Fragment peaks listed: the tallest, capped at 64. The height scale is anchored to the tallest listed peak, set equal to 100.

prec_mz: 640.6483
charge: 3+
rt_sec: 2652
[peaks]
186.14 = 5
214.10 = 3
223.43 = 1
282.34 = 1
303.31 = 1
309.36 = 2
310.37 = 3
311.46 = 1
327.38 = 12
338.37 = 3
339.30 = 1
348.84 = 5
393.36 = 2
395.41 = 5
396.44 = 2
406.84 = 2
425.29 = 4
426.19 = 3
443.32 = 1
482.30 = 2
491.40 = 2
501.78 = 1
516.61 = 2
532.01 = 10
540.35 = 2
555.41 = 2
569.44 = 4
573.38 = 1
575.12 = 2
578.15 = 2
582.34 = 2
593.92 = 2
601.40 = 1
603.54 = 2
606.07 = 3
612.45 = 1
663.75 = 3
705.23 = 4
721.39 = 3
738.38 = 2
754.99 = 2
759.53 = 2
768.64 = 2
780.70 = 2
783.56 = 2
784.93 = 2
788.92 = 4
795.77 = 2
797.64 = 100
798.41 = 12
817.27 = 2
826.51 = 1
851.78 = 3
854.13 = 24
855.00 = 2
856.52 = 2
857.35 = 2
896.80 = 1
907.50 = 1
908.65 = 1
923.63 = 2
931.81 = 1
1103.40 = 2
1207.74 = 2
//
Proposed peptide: NVIPDASKYC(cam)GPYKPPN
Certainty: fair
Labelled peaks: y14++ or b14++ 797.64; y15++ 854.13; y3 or b3 327.38; y14+++ or b14+++ 532.01; a2 186.14; b2 214.10; b10++ 575.12

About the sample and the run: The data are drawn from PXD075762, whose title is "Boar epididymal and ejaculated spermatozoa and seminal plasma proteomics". The analysed material came from Sus scrofa domesticus. The sample: strain: Pietrain; material: epididymal spermatozoa; health: mature fertile; fraction: gel band 14; extract: SDS extraction, SDS-PAGE in-gel tryptic digest. Protein digestion was performed with trypsin. The measurements used LTQ Orbitrap Velos as the mass spectrometer and CID for fragmentation. Low-resolution MS/MS; allow 0.5 m/z on fragment masses.